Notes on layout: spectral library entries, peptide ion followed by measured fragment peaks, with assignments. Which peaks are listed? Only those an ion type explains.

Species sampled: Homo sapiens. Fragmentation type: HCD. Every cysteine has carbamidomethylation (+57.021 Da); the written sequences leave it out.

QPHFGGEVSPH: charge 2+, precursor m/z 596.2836
110.072; I=64 imm. H,
120.081; I=3 imm. F,
138.067; I=3 y1-H2O,
156.078; I=74 y1,
208.110; I=39 b2-H2O,
209.093; I=6 b2-NH3,
235.120; I=100 y2-H2O,
253.131; I=74 y2,
257.141; I=22 internal HF-CO,
284.162; I=4 internal VSP,
285.136; I=35 internal HF,
340.163; I=11 y3,
342.159; I=3 internal HFG,
345.167; I=7 b3-H2O,
346.153; I=28 b3-NH3,
391.164; I=4 internal FGGE,
439.233; I=5 y4,
483.729; I=7 y9^2,
493.225; I=13 b4-NH3,
550.244; I=12 b5-NH3,
587.776; I=3 p-NH3^2,
607.267; I=11 b6-NH3,
625.294; I=4 y6,
682.319; I=29 y7,
735.325; I=10 b7-H2O,
736.313; I=26 b7-NH3,
811.381; I=4 y8-H2O,
829.391; I=16 y8,
834.396; I=4 b8-H2O,
835.380; I=9 b8-NH3,
921.432; I=9 b9-H2O,
922.416; I=8 b9-NH3,
966.448; I=12 y9
Assignment confidence: firm, 99%